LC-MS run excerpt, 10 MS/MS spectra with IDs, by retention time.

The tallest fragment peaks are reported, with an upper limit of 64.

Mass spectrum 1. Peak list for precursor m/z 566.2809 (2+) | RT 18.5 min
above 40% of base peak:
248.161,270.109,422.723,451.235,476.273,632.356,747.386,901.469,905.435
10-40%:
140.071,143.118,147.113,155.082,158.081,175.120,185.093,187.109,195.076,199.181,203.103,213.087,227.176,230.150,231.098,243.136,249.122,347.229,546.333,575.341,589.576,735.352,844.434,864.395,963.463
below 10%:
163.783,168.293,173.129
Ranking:
#1 ETGPDGVEVTK, 99%
Mods: none
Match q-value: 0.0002
Peak assignments:
  147.113 y1 +K
  248.161 y2 +T
  347.229 y3 +V
  476.273 y4 +E
  575.341 y5 +V
  632.356 y6 +G
  747.386 y7 +D
  844.434 y8 +P
  422.723 y8²⁺
  901.469 y9 +G
  451.235 y9²⁺
  231.098 b2 +ET
  230.150 y2-H2O
  213.087 b2-H2O
  270.109 b3-H2O
  203.103 a2
  155.082 int(GP)

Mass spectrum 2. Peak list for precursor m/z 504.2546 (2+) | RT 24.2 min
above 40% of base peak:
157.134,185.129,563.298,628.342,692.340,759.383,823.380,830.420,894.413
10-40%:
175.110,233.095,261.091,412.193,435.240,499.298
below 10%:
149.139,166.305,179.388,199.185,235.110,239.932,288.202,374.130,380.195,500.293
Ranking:
#1 LAMEGMSLR, 99%
Mods: none
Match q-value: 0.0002
Peak assignments:
  288.202 y2 +LR
  563.298 y5 +GMS
  692.340 y6 +E
  823.380 y7 +M
  412.193 y7²⁺
  894.413 y8 +A
  185.129 b2 +LA
  157.134 a2
  233.095 int(ME-CO)
  261.091 int(ME)

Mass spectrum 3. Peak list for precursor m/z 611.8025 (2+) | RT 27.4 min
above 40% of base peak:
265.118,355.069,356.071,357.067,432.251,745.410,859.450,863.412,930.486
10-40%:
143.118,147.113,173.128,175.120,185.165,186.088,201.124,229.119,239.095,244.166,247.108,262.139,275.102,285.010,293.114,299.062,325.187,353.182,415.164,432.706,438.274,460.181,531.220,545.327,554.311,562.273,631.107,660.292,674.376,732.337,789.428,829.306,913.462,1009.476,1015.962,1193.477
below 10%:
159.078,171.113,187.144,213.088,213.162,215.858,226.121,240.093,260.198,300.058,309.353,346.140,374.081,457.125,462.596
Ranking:
#1 EYANAEIGLDK, 99%
Mods: none
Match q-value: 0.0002
Peak assignments:
  147.113 y1 +K
  262.139 y2 +D
  432.251 y4 +GL
  545.327 y5 +I
  674.376 y6 +E
  745.410 y7 +A
  859.450 y8 +N
  930.486 y9 +A
  293.114 b2 +EY
  913.462 y9-NH3
  275.102 b2-H2O
  346.140 b3-H2O
  460.181 b4-H2O
  531.220 b5-H2O
  265.118 a2

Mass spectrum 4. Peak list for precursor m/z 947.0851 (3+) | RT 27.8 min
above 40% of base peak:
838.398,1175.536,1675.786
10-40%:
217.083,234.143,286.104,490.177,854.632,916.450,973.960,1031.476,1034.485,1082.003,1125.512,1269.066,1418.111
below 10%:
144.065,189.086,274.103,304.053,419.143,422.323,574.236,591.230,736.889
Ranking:
#1 DTSDATSTDNGVPESAEKPVQMETDSK, 90%
Mods: none
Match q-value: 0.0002
Peak assignments:
  234.143 y2 +SK
  1034.485 y9
  1675.786 y15
  838.398 y15²⁺
  916.450 y17²⁺ +GV
  1175.536 y22²⁺
  217.083 b2 +DT
  419.143 b4 +SD
  490.177 b5 +A
  591.230 b6 +T
  286.104 b3-H2O
  189.086 a2
  274.103 int(SDA)

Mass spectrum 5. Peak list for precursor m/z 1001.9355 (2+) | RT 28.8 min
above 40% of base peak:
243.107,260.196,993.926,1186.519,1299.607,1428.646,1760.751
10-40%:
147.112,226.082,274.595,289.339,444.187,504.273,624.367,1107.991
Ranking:
#1 NQNSMELDDSHDEEVLK, 90%
Mods: none
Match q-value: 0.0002
Peak assignments:
  147.112 y1 +K
  260.196 y2 +L
  1186.519 y10
  1299.607 y11 +L
  1428.646 y12 +E
  1760.751 y15 +NSM
  243.107 b2 +NQ
  444.187 b4 +NS
  226.082 b2-NH3

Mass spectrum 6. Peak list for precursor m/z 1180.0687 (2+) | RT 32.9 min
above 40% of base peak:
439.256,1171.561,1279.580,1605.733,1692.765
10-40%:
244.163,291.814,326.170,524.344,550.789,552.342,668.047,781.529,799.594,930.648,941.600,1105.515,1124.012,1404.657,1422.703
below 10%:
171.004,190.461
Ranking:
#1 LPLDIDSPTQSENSSSSQQTPK, 90%
Mods: none
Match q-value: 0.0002
Peak assignments:
  244.163 y2 +PK
  1279.580 y12
  1605.733 y15 +PTQ
  1692.765 y16 +S
  439.256 b4
  552.342 b5 +I
  524.344 a5
  1171.561 parent-NH3²⁺
  326.170 int(PLD)

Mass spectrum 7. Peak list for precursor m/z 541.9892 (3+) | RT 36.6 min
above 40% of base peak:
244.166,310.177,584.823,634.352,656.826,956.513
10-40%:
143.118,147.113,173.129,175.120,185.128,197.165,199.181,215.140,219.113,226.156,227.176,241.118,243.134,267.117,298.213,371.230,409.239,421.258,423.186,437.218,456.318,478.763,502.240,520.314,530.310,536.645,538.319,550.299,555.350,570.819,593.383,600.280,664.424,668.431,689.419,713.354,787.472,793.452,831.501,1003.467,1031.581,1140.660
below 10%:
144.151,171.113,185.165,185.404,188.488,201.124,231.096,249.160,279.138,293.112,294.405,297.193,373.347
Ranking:
#1 KEILALYEAHVLPK, 99%
Mods: none
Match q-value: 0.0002
Peak assignments:
  147.113 y1 +K
  244.166 y2 +P
  456.318 y4 +VL
  593.383 y5 +H
  297.193 y5²⁺
  664.424 y6 +A
  793.452 y7 +E
  956.513 y8 +Y
  478.763 y8²⁺
  1140.660 y10 +AL
  570.819 y10²⁺
  371.230 b3 +KEI
  555.350 b5 +LA
  668.431 b6 +L
  831.501 b7 +Y
  1031.581 b9 +EA
  584.823 b10²⁺ +H
  634.352 b11²⁺ +V
  226.156 y2-H2O
  241.118 b2-NH3
  538.319 b5-NH3
  185.128 int(LA)
  199.181 int(IL-CO)
  215.140 int(EI-CO)
  227.176 int(IL)
  243.134 int(EI)
  293.112 int(YE)
  298.213 int(ILA)
  421.258 int(AHVL)
  437.218 int(EAHV)

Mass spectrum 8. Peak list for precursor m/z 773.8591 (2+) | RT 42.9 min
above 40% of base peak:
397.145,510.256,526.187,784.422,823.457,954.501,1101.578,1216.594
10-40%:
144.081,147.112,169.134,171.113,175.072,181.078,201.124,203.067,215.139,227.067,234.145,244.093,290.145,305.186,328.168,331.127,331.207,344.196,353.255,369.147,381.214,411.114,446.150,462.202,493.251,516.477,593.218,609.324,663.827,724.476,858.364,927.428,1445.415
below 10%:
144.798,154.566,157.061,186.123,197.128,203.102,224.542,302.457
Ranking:
#1 SDQDFMTLVEFSK, 99%
Mods: none
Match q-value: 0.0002
Peak assignments:
  147.112 y1 +K
  234.145 y2 +S
  381.214 y3 +F
  510.256 y4 +E
  609.324 y5 +V
  823.457 y7 +TL
  954.501 y8 +M
  1101.578 y9 +F
  1216.594 y10 +D
  203.067 b2 +SD
  331.127 b3 +Q
  446.150 b4 +D
  593.218 b5 +F
  663.827 y11-H2O²⁺
  175.072 a2
  197.128 int(TL-H2O)
  215.139 int(TL)
  244.093 int(DQ)
  493.251 int(FMTL)

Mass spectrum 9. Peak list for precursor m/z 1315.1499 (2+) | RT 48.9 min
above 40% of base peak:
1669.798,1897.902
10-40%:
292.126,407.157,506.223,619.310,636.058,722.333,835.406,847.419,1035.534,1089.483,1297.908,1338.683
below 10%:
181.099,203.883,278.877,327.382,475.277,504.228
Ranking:
#1 VDYQLIDISEDGFVSLLTDNGSTK, 90%
Mods: none
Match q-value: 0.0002
Peak assignments:
  722.333 y7
  835.406 y8 +L
  1035.534 y10 +SL
  1338.683 y13 +GFV
  1669.798 y16 +SED
  1897.902 y18 +DI
  506.223 b4
  619.310 b5 +L
  847.419 b7 +ID
  407.157 int(DYQ)

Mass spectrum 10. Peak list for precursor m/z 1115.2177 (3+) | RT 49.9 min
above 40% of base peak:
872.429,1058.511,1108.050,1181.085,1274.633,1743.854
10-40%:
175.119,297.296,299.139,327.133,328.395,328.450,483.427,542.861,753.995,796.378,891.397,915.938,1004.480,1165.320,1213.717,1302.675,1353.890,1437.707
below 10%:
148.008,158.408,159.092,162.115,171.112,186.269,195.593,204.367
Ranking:
#1 AVENGPDLSVFVGDLSPDVTDVLLHETFSDR, 90%
Mods: none
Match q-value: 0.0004
Peak assignments:
  175.119 y1 +R
  891.397 y7
  1004.480 y8 +L
  1743.854 y15
  872.429 y15²⁺
  915.938 y16²⁺ +S
  1058.511 y19²⁺ +GDL
  1108.050 y20²⁺ +V
  1274.633 y23²⁺ +SVF
  171.112 b2 +AV
  796.378 b8

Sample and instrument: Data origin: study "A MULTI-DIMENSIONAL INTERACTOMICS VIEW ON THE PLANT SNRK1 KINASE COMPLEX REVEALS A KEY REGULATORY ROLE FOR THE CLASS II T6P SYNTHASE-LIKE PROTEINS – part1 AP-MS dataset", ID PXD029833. Sample from Arabidopsis thaliana. Digestion protease: trypsin.